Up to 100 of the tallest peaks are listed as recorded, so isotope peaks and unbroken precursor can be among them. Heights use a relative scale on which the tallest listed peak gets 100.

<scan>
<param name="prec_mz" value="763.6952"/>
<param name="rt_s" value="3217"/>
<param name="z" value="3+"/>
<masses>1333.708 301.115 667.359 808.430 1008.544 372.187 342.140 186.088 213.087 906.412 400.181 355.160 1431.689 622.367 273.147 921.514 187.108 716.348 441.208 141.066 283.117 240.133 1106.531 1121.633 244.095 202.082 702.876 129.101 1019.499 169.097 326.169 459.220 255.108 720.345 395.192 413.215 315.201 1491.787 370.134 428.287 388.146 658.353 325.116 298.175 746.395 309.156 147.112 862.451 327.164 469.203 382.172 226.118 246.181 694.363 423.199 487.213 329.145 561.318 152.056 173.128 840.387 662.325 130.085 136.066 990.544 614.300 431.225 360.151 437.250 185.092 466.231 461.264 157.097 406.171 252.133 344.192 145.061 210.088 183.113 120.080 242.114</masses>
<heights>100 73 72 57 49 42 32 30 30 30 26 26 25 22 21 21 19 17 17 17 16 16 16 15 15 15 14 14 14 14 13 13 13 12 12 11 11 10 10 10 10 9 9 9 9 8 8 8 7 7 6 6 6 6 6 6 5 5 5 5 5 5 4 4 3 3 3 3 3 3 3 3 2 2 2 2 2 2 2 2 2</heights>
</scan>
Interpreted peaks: [(147.11, "y1"), (246.18, "y2"), (720.35, "y6"), (906.41, "y8"), (1019.50, "y9"), (1106.53, "y10"), (1431.69, "y13"), (716.35, "y13^2+"), (186.09, "b3"), (301.12, "b4"), (400.18, "b5"), (487.21, "b6"), (129.10, "y1-H2O"), (130.09, "y1-NH3"), (315.20, "y3-H3PO4"), (428.29, "y4-H3PO4"), (622.37, "y6-H3PO4"), (808.43, "y8-H3PO4"), (921.51, "y9-H3PO4"), (461.26, "y9-H3PO4^2+"), (1008.54, "y10-H3PO4"), (1121.63, "y11-H3PO4"), (561.32, "y11-H3PO4^2+"), (1333.71, "y13-H3PO4"), (667.36, "y13-H3PO4^2+"), (702.88, "y14-H3PO4^2+"), (1491.79, "y15-H3PO4"), (746.40, "y15-H3PO4^2+"), (382.17, "b5-H2O"), (469.20, "b6-H2O"), (840.39, "b11-H2O"), (372.19, "a5"), (459.22, "a6"), (145.06, "internal-SG"), (157.10, "internal-GV"), (169.10, "internal-AP"), (185.09, "internal-PD-CO"), (187.11, "internal-VS"), (202.08, "internal-SGG"), (213.09, "internal-PD"), (244.10, "internal-GAD"), (326.17, "internal-PDI")]
Rank 1: GGADVSGGVSAPDISLGEGHLS[+79.9663]VK [secure, 99%]
Mods: phosphorylation on S22
Molecular formula: C93H154N27O38P
Error: -2.1 ppm
Intensity explained: 73%
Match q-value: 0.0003
Precursor neutral mass: 2288.064 Da

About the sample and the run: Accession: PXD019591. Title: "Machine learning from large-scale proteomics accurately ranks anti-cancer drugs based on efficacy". Taxon: Homo sapiens. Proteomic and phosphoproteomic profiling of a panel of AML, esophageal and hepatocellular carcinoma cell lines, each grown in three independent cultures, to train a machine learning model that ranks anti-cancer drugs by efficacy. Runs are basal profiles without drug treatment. Experimental condition: material: cancer cell line. Digestion: trypsin. The data come from Q Exactive Plus.